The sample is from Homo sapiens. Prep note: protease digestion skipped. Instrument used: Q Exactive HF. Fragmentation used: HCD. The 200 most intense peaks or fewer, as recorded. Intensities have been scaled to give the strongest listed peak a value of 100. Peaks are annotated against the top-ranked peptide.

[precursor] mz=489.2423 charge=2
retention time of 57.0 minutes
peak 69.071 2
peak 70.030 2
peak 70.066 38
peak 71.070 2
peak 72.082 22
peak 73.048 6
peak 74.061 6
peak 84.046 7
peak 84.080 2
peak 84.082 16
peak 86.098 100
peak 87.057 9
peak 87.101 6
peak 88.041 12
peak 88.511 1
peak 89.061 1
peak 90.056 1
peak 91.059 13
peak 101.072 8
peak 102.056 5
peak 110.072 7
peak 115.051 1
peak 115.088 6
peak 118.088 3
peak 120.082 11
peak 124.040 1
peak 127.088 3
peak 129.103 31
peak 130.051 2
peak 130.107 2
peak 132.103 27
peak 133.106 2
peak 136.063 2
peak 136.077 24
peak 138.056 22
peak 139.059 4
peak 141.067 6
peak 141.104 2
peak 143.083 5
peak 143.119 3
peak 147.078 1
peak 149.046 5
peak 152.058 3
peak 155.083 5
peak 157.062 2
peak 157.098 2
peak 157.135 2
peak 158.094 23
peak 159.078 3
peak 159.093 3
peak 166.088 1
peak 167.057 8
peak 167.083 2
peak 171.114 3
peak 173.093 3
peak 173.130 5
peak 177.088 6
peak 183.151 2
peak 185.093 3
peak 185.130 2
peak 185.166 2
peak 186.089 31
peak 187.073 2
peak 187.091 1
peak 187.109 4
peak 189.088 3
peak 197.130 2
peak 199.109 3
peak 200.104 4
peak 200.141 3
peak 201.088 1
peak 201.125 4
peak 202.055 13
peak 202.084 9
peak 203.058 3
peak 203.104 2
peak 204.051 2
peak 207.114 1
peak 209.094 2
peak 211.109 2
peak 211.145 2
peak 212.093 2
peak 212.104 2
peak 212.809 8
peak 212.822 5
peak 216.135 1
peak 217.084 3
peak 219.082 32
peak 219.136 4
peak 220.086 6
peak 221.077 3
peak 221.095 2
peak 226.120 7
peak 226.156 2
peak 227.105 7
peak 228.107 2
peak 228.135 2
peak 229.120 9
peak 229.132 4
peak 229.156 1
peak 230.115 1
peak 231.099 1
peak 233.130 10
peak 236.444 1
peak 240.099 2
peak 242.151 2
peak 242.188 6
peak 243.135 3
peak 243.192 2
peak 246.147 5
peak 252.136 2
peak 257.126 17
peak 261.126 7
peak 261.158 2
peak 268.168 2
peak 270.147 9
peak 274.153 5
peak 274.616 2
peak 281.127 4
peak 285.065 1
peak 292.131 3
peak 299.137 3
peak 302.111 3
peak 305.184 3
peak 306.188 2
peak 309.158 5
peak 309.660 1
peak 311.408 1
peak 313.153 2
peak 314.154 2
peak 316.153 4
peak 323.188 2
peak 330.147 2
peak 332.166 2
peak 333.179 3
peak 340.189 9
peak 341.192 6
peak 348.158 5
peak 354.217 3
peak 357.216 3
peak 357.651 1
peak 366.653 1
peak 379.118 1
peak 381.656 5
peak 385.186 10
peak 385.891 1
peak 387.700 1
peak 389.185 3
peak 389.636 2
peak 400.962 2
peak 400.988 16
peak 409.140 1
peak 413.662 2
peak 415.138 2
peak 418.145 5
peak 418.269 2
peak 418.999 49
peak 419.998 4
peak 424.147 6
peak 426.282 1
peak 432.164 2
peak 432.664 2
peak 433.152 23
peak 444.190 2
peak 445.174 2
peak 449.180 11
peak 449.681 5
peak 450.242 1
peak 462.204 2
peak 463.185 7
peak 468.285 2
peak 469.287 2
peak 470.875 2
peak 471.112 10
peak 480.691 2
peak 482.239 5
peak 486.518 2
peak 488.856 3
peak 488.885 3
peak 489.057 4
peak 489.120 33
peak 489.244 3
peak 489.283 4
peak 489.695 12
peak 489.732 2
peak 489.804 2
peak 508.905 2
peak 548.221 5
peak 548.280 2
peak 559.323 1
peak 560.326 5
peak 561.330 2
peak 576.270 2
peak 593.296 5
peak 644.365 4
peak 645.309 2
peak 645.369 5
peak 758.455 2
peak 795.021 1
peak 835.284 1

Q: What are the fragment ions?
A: 132.103 y1 +L, 246.147 y2 +N, 333.179 y3 +S, 593.296 y5 +PY, 186.089 b2 +NA, 257.126 b3 +A, 385.186 b4 +Q, 482.239 b5 +P, 645.309 b6 +Y, 228.135 y2-H2O, 229.120 y2-NH3, 316.153 y3-NH3, 576.270 y5-NH3, 240.099 b3-NH3, 87.057 a1, 158.094 a2, 229.132 a3, 489.244 prec(2+), 330.147 internal-PYS-H2O, 348.158 internal-PYS, 389.185 internal-QPY, 462.204 internal-PYSN, 70.066 immonium P, 84.046 immonium Q-NH3, 86.098 immonium L/I, 101.072 immonium Q, 136.077 immonium Y, 71.070 immonium P isotope, 87.101 immonium L/I isotope, 133.106 y1 isotope, 187.091 b2 isotope

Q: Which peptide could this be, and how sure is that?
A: NAAQPYSNL
Certainty: 99%

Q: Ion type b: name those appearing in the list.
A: b2, b3, b4, b5 and b6.

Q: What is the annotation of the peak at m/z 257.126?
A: Peak at m/z 257.126, assigned b3: the first 3 residues (NAA), charge 1+.

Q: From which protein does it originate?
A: Serine/threonine-protein kinase LMTK2 (LMTK2, Q8IWU2), residues 345 to 353.

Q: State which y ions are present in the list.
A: y1, y2, y3 and y5.